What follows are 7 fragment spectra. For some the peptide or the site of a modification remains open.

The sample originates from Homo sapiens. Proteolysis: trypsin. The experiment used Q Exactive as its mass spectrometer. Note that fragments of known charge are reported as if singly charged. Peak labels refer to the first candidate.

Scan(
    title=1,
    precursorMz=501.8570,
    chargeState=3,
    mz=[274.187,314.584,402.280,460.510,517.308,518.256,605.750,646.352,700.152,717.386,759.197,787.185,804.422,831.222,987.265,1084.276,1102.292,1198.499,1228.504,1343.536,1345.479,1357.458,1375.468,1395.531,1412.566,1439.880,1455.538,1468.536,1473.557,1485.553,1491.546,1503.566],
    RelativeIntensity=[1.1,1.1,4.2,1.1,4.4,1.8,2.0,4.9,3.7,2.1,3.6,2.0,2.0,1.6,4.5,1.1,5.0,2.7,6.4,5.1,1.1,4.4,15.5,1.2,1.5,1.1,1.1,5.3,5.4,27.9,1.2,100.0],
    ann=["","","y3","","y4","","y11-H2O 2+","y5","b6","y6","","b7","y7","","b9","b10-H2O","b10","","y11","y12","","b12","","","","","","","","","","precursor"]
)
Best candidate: C(cam)DSSPDSAEDVRK plus a calcium ion in place of two protons (+37.947 Da), site not determined
Confidence in the match: 0.90

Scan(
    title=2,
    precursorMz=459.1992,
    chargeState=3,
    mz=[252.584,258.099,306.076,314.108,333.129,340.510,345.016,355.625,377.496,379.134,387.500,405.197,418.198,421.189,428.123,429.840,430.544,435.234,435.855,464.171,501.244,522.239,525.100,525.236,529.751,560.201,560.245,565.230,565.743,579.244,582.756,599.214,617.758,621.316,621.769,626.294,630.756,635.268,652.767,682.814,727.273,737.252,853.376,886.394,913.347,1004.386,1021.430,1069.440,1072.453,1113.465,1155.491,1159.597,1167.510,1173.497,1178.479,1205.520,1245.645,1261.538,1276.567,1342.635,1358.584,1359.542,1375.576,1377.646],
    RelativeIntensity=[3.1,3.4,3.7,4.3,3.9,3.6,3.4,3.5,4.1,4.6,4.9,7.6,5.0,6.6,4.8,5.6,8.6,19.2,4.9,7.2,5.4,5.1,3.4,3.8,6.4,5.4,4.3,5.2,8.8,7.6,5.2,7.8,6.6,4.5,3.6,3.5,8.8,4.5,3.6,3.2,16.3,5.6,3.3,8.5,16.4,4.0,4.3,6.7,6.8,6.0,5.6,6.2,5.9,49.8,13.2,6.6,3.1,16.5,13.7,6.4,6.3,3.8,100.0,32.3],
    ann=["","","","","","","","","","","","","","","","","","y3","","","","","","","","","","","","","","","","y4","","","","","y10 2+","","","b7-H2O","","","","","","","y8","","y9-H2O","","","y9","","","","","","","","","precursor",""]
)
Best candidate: AMTGVEQWPYR with a calcium ion in place of two protons (+37.947 Da) (unlocalised)
Confidence in the match: 0.90
Taxon: Homo sapiens

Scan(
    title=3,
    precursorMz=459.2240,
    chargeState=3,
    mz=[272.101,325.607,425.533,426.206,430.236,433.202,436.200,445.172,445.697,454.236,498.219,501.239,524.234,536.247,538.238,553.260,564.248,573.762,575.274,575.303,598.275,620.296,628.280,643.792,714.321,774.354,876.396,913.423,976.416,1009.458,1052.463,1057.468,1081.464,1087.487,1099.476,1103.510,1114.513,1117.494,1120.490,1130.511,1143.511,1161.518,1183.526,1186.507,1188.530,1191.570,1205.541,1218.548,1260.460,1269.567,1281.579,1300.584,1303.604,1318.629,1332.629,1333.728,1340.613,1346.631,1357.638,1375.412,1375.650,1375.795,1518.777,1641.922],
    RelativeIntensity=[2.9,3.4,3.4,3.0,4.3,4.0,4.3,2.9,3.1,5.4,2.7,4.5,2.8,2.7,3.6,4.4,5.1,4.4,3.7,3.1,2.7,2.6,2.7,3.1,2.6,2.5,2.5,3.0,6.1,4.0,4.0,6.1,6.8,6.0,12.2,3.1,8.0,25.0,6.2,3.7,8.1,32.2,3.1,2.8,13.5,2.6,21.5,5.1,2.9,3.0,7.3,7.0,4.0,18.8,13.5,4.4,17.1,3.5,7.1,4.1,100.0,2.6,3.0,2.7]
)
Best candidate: no reliable match

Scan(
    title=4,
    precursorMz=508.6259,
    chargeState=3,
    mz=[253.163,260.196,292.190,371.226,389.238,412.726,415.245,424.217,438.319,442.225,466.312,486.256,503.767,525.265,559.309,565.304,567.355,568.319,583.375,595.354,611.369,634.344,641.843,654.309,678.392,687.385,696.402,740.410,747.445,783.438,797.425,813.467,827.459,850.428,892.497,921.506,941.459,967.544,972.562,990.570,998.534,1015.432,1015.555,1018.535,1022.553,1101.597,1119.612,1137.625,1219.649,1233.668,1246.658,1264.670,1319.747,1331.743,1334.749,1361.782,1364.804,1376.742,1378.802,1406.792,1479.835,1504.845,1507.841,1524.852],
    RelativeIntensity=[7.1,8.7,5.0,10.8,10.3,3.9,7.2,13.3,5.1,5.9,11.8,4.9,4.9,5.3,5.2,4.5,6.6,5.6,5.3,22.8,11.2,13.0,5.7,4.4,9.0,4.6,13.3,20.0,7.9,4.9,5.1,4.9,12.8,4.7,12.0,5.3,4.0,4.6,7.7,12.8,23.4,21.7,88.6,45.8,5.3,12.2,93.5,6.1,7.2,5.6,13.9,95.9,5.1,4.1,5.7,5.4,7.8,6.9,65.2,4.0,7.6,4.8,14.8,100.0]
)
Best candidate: no confident match

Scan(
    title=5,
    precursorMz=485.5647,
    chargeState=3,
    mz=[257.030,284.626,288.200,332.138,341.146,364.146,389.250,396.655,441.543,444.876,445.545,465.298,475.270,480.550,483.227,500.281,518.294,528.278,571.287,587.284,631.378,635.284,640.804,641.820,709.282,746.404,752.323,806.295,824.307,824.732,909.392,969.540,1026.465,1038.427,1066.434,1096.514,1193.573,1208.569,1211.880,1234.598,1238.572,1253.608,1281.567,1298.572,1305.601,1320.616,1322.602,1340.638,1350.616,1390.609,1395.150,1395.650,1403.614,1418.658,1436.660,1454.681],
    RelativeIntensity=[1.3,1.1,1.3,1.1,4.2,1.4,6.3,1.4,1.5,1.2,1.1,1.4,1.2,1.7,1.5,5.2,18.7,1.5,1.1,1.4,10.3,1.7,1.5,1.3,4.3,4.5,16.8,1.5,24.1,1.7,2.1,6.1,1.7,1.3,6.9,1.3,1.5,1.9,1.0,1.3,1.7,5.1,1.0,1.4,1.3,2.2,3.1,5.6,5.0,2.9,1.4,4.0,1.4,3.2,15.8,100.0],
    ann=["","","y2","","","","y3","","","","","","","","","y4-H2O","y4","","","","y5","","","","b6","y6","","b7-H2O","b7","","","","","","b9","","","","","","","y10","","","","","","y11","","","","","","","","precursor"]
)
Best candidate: NSNILEDLETLR + a calcium ion in place of two protons (+37.947 Da) (site open)
Confidence in the match: 0.90
Taxon: Homo sapiens

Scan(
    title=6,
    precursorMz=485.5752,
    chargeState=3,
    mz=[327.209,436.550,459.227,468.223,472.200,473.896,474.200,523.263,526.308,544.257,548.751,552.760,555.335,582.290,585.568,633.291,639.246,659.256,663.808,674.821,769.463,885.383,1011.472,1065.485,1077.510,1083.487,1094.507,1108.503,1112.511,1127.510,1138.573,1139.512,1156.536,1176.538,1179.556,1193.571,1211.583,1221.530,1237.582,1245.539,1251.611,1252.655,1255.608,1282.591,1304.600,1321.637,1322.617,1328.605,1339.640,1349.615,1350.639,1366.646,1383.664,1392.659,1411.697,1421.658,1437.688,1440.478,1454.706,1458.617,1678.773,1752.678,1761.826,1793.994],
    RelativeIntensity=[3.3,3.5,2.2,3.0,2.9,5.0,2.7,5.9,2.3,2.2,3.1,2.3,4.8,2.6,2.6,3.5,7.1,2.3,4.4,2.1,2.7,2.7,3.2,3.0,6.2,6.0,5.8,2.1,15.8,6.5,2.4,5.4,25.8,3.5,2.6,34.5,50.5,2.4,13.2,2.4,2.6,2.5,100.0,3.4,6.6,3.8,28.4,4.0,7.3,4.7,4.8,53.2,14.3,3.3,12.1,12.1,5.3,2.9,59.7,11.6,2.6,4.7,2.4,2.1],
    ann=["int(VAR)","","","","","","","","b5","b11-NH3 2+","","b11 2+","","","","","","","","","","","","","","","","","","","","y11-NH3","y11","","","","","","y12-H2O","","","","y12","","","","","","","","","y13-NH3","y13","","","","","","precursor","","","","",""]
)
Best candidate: AQVARPGGDTIFGK and a potassium ion in place of a proton (+37.956 Da), position not fixed by the fragments
Confidence in the match: 0.25
Alternatives: something unlisted, probability 0.75

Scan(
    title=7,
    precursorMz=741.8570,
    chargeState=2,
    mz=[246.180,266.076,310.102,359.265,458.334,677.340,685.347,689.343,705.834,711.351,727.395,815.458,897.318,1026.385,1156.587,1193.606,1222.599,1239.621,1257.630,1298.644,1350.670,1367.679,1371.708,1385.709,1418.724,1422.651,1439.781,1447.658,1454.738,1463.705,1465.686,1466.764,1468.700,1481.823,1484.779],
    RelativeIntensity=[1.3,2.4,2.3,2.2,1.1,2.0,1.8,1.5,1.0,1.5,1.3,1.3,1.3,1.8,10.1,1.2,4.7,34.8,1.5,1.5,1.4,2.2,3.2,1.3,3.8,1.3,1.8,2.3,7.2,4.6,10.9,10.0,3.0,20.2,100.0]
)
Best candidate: no reliable match